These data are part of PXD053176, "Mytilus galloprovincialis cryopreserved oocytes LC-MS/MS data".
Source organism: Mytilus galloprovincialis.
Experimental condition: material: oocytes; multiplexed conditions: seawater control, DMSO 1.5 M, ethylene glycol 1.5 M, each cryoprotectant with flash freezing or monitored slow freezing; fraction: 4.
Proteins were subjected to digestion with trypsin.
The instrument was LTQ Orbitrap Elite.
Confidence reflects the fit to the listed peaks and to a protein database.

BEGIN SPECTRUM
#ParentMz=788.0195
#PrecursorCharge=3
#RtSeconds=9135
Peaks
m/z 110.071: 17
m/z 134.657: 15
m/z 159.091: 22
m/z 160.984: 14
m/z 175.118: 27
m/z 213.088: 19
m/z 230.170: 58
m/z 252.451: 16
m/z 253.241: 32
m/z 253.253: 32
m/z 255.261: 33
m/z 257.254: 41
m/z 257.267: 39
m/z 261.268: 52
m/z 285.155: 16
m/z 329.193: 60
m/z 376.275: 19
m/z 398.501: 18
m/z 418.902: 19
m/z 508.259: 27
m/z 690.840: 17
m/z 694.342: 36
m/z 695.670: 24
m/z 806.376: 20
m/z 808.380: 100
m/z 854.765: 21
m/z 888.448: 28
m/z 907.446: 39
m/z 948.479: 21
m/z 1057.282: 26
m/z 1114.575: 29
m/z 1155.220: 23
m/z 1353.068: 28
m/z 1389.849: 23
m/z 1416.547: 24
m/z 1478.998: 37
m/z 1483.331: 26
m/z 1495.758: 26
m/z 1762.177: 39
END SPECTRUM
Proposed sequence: [TMT6plex]-DYWNVLSC[Carbamidomethyl]EC[Carbamidomethyl]SAGFDGPR
Probability: 0.90
Could also be: none
Backbone bonds with an ion: 7 of 17; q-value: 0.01
What each peak is:
mz,ion
808.380,b4
329.193,y3
230.170,cleaved tag
907.446,b5
694.342,b3
508.259,b2
175.118,y1
159.091,imm W
806.376,y8